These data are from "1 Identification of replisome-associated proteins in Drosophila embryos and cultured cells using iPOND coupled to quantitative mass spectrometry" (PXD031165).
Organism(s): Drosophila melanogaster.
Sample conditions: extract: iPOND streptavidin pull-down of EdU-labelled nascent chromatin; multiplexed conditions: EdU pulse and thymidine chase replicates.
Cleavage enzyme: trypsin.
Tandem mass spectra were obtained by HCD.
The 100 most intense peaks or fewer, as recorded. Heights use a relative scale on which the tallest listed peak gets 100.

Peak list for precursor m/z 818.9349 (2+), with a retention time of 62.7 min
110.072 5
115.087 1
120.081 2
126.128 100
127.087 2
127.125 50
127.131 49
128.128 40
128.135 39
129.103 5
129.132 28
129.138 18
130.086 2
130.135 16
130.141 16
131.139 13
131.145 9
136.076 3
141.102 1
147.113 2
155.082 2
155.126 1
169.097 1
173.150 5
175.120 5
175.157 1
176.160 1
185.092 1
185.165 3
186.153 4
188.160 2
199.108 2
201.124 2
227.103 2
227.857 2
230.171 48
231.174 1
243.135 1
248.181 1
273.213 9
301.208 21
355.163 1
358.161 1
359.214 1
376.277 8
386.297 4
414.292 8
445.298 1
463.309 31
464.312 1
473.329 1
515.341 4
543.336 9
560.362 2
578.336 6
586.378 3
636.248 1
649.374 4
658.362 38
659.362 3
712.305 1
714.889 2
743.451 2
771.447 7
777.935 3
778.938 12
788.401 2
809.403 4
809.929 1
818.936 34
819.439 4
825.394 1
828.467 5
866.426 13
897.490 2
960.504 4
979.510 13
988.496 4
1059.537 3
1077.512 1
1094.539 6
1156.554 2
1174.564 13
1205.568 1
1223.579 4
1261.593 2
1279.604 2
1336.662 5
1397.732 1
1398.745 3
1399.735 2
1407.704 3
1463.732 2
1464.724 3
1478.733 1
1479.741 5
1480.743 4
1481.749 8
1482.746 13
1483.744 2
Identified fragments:
- y1, 376.28
- y2, 463.31
- y3, 578.34
- y4, 649.37
- y5, 809.40
- y6, 866.43
- y7, 979.51
- y8, 1094.54
- y9, 1223.58
- y10, 1336.66
- b1, 301.21
- b2, 414.29
- b3, 543.34
- b4, 658.36
- b5, 771.45
- b6, 828.47
- b7, 988.50
- b8, 1059.54
- b9, 1174.56
- b10, 1261.59
- y2-H2O, 445.30
- y8-NH3, 1077.51
- y9-H2O, 1205.57
- b9-H2O, 1156.55
- a1, 273.21
- a2, 386.30
- a3, 515.34
- a5, 743.45
- a7, 960.50
- precursor-H2O²⁺, 809.93
- precursor²⁺, 818.94
- internal LE, 243.14
- internal LED, 358.16
- cleaved tag, 230.17
- reporter, 126.13
- reporter, 127.13
- reporter, 127.13
- reporter, 128.13
- reporter, 128.14
- reporter, 129.13
- reporter, 129.14
- reporter, 130.14
- reporter, 130.14
- reporter, 131.14
- reporter, 131.15
- cleaved tag iso1, 231.17
- y2 iso1, 464.31
- b4 iso1, 659.36
- precursor²⁺ iso1, 819.44
Rank 1: [TMT6plex]-ALEDLGC[Carbamidomethyl]ADSK[TMT6plex]
Est. probability: 99%
Not ruled out: none close
Mods: a TMT 6/10/11-plex tag on the N-terminus, carbamidomethylation on C7 and a TMT 6/10/11-plex tag on K11 | Chemical formula: C63[13C]8H119N15[15N]2O24S | Share of listed intensity explained: 84% | Taxon: Drosophila melanogaster | Observed mass: 1635.855 Da | Residues whose order the peaks leave open: none